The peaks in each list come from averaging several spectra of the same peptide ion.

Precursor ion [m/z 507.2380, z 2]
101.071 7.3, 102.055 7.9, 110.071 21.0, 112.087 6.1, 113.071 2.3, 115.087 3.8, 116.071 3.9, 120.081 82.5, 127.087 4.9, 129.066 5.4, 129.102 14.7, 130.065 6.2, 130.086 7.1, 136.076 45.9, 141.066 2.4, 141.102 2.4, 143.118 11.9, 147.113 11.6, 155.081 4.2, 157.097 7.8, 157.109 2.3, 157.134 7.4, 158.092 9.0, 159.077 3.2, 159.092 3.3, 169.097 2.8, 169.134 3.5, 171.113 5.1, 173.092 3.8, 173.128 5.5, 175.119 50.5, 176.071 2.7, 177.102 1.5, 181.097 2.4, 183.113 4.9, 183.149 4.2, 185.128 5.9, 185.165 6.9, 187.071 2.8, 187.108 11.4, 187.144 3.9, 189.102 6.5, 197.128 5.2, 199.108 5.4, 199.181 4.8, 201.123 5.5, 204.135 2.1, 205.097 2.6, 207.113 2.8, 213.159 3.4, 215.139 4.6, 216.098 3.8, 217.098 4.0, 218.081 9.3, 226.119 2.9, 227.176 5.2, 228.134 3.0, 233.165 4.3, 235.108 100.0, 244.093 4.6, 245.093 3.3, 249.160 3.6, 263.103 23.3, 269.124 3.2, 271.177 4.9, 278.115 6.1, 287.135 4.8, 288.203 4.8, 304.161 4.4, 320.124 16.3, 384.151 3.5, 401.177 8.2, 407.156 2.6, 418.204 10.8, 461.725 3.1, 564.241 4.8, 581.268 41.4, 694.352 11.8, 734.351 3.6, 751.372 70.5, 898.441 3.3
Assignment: N[+0.9840]FGLYNER
Reliability: 99%
Matched intensity: 67%
Protein's organism: Escherichia coli
Explained peaks:
235.108,a2
120.081,immonium F
751.372,y6
175.119,y1
136.076,immonium Y
581.268,y4
263.103,b2
320.124,b3
143.118,internal GL-CO
694.352,y5
418.204,y3
158.092,y1-NH3
401.177,y3-NH3
102.055,immonium E
278.115,internal YN
112.087,immonium R-NH3
171.113,internal GL
287.135,y2-NH3
564.241,y4-NH3
244.093,internal NE
304.161,y2
216.098,internal NE-CO
734.351,y6-NH3
245.093,b2-H2O
898.441,y7
407.156,internal YNE
205.097,internal FG
157.109,y1-H2O
177.102,internal FG-CO

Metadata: The biological source of the sample is Escherichia coli. The fragments were produced by HCD.